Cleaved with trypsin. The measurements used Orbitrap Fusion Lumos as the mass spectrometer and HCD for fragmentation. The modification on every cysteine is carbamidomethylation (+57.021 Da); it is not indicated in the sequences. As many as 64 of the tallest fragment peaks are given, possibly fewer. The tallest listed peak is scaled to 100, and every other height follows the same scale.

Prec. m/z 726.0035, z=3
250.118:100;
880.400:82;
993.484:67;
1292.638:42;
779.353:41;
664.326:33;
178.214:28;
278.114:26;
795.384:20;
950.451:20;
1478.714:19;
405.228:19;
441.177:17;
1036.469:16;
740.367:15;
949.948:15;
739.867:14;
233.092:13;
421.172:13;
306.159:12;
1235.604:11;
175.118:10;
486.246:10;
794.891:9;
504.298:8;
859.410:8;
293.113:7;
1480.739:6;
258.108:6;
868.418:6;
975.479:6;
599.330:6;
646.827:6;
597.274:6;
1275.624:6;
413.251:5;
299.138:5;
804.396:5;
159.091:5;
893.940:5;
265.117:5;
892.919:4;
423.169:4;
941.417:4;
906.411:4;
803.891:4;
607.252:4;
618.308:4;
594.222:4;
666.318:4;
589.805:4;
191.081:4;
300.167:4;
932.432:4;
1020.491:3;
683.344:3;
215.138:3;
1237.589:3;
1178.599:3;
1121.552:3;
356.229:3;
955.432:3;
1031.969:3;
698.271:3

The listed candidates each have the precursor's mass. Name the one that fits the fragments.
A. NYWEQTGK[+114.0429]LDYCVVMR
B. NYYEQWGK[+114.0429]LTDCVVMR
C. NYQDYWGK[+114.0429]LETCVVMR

NYYEQWGK[+114.0429]LTDCVVMR, choice B. Matched b and y ion counts: 7 for A, 20 for B and 7 for C.

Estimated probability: 99%
Labelled peaks: 159.091 (Imm-W), 175.118 (y1+), 215.138 (LT internal), 250.118 (a2+), 258.108 (EQ internal), 265.117 (YE-CO internal), 278.114 (b2+), 293.113 (YE internal), 300.167 (GK[+114.0429] internal), 306.159 (y2+), 356.229 (K[+114.0429]L internal), 405.228 (y3+), 413.251 (GK[+114.0429]L internal), 421.172 (YEQ internal), 423.169 (b3-H2O+), 441.177 (b3+), 486.246 (WGK[+114.0429] internal), 504.298 (y4+), 599.330 (WGK[+114.0429]L internal), 607.252 (YEQW internal), 618.308 (y9++), 646.827 (y10++), 664.326 (y5+), 698.271 (b5+), 739.867 (y11++), 740.367 (y11++ M+1), 779.353 (y6+), 794.891 (y12-H2O++), 795.384 (y12-NH3++), 803.891 (y12++), 804.396 (y12++ M+1), 859.410 (y13-H2O++), 868.418 (y13++), 880.400 (y7+), 949.948 (y14++), 950.451 (y14++ M+1), 975.479 (y8-H2O+), 993.484 (y8+), 1235.604 (y9+), 1275.624 (y10-NH3+), 1292.638 (y10+), 1478.714 (y11+)